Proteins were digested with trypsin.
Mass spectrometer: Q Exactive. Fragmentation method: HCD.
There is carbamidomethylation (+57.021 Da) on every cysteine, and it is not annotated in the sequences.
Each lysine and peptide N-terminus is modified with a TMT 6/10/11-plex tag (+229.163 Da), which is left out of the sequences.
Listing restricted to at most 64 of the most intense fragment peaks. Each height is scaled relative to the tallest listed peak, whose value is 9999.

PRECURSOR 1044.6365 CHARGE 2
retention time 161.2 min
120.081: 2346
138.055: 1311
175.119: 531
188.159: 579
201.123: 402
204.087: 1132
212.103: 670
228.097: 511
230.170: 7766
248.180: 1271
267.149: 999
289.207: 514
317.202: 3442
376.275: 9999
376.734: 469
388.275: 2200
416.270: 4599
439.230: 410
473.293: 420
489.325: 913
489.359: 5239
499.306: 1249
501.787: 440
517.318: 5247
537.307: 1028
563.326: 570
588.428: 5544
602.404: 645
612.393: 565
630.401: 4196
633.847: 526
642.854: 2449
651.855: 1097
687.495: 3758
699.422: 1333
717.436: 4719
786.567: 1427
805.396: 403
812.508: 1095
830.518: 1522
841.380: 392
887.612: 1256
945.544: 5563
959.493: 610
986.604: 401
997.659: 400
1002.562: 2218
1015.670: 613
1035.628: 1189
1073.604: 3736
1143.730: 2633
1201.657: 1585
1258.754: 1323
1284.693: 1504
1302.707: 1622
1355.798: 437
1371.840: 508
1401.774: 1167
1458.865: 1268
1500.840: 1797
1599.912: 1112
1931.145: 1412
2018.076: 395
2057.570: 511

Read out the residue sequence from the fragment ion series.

The precursor at m/z 1044.6365, charge 2+, has a neutral mass of 2087.258 Da.

y series (read from the C-terminus; start 19.018, water plus a proton):
y1 376.275: +357.257 = K(+229.16)
y2 489.359: +113.084 = L/I
y3 588.428: +99.069 = V
y4 687.495: +99.067 = V
y5 786.567: +99.072 = V
y6 887.612: +101.045 = T
y7 1015.670: +128.058 = Q
y 1143.730: +128.060 = a mass that would fit Q, or A + G
y 1258.754: +115.024 = D
y 1371.840: +113.086 = L/I
y 1458.865: +87.025 = S
Remainder from the last y ion to MH+: 629.40 = residues not identified by this step

b fragments, read from the N-terminus, starting with one proton (1.007):
b1 317.202: +316.195 = S with the terminal +229.16
b2 416.270: +99.068 = V
b3 517.318: +101.048 = T
b4 630.401: +113.083 = L/I
b5 717.436: +87.035 = S
b6 830.518: +113.082 = L/I
b7 945.544: +115.026 = D
b8 1002.562: +57.018 = G
b9 1073.604: +71.042 = A
b10 1201.657: +128.053 = Q
b11 1302.707: +101.050 = T
b12 1401.774: +99.067 = V
b13 1500.840: +99.066 = V
b14 1599.912: +99.072 = V
From the end of the b ladder to the whole peptide (MH+, less water): 470.34 = a mass that would fit K(+229.16) + L/I

The sequence assigned to this spectrum is SVTLSLDGAQTVVVIK, and its computed mass is 2087.261 Da. The masses do not tell L from I, so that choice is not read from the ladders.

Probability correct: 0.99
Ion assignments:
m/z 376.275: y1
m/z 230.170: tag ion
m/z 945.544: b7
m/z 588.428: y3
m/z 517.318: b3
m/z 489.359: y2
m/z 717.436: b5
m/z 416.270: b2
m/z 630.401: b4
m/z 687.495: y4
m/z 1073.604: b9
m/z 317.202: b1
m/z 1143.730: y9
m/z 1002.562: b8
m/z 388.275: a2
m/z 1500.840: b13
m/z 1302.707: b11
m/z 1201.657: b10
m/z 830.518: b6
m/z 1284.693: b11-H2O
m/z 786.567: y5
m/z 699.422: b5-H2O
m/z 1258.754: y10
m/z 1458.865: y12
m/z 887.612: y6
m/z 499.306: b3-H2O
m/z 1035.628: parent-H2O 2+
m/z 1401.774: b12
m/z 1599.912: b14
m/z 812.508: b6-H2O
m/z 489.325: a3
m/z 602.404: a4
m/z 1015.670: y7
m/z 612.393: b4-H2O
m/z 289.207: a1
m/z 1371.840: y11
m/z 201.123: internal VT
m/z 997.659: y7-H2O